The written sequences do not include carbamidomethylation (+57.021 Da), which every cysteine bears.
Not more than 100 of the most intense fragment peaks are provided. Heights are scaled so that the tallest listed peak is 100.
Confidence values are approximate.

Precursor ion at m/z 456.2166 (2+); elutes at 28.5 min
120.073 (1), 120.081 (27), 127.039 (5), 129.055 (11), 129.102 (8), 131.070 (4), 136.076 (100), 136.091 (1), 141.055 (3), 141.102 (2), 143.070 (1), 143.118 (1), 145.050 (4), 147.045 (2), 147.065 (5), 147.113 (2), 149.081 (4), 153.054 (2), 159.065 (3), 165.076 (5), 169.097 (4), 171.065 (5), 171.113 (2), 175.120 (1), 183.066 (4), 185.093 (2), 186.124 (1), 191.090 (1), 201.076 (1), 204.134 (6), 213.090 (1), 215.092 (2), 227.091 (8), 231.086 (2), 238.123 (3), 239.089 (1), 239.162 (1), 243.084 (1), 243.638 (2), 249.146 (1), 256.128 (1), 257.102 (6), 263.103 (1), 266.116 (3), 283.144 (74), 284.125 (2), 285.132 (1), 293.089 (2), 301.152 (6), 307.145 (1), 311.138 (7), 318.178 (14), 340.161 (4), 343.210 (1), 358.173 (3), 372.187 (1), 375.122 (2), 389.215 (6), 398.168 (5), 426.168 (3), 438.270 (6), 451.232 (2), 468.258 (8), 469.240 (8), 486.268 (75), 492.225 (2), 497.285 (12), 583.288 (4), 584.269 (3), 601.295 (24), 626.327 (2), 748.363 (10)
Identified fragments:
120.081: F immonium
129.102: y1-18
136.076: Y immonium
141.102: int PA-28
147.113: y1
169.097: int PA
185.093: int DP-28
186.124: y2-18
204.134: y2
213.090: int DP
243.638: y5(2+)
263.103: int FD
283.144: a2
284.125: int DPA
301.152: y6(2+)
311.138: b2
318.178: y3
340.161: int PANG
372.187: y4-17
389.215: y4
398.168: a3
426.168: b3
469.240: y5-17
486.268: y5
583.288: y6-18
584.269: y6-17
601.295: y6
748.363: y7
Ranked matches:
- YFDPANGK - 99%
Modifications: none
Calculated mass: 910.4185 Da
Error: +0.2 ppm
Intensity explained: 74%
Cleavages seen: 7 of 7
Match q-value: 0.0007
Protein's organism: Homo sapiens
Measured neutral mass: 910.419 Da
Order taken from the database: none

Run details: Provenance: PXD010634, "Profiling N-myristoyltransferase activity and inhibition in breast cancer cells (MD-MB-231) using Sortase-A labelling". The specimen is from Homo sapiens. Sample details: strain: MDA-MB-231; material: cell lysate; treatment: IMP-1088 (NMT inhibitor); dose: 100 nM; time: 24 h; medium: low-glucose DMEM with 10% FBS; extract: SrtA labelling with Biotin-ALPET-Haa, biotin peptide enrichment. The proteins were cleaved with trypsin. How were the spectra acquired? On Q Exactive, using HCD.